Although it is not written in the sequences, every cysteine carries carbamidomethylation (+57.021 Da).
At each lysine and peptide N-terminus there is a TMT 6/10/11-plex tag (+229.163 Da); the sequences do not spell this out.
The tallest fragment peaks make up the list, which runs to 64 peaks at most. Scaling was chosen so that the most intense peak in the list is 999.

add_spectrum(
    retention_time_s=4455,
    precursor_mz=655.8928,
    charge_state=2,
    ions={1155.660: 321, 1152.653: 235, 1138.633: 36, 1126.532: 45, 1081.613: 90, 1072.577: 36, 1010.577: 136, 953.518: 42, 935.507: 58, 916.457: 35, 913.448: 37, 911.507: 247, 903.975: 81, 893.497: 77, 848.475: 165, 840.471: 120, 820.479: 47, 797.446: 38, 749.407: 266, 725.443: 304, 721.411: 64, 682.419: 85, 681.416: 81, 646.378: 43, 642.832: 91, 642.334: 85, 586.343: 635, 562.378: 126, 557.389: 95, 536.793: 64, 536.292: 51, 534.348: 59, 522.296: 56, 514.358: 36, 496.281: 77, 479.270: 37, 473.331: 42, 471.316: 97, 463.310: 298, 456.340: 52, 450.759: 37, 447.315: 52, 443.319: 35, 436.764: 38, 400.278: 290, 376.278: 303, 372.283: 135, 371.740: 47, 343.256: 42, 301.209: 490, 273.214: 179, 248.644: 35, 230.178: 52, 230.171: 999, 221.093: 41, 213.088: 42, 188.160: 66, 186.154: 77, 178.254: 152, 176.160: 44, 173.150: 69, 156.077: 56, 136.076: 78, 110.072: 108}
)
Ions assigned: 136.076: immonium Y, 230.171: cleaved tag, 273.214: a(1), 301.209: b(1), 372.283: a(2), 376.278: y(1), 400.278: b(2), 443.319: a(3), 463.310: y(2), 471.316: b(3), 562.378: y(3), 586.343: b(4), 721.411: a(5), 725.443: y(4), 749.407: b(5), 820.479: a(6), 840.471: y(5), 848.475: b(6), 893.497: y(6)-H2O, 911.507: y(6), 935.507: b(7), 1010.577: y(7)
Putative peptide: AVADYVSK
Match confidence: firm
PTMs: only the fixed ones
Formula: C54[13C]8H101N11[15N]2O17
Calculated monoisotopic mass: 1309.7647 Da
Mass error: +4.8 ppm
Matched intensity: 64%
Bonds covered: 7 of 7
Species: Desulfitobacterium hafniense
Measured neutral mass: 1309.771 Da
Residues the ladder does not order: none

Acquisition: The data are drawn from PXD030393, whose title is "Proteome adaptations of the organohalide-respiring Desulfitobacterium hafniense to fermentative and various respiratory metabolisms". The analysed material came from Desulfitobacterium hafniense DCB-2. Sample conditions: strain: DCB-2; material: cells; extract: OFF-Gel peptide fraction; fraction: 05. Proteolytic enzyme: trypsin. Instrument used: Orbitrap Fusion Lumos. Fragmentation used: HCD.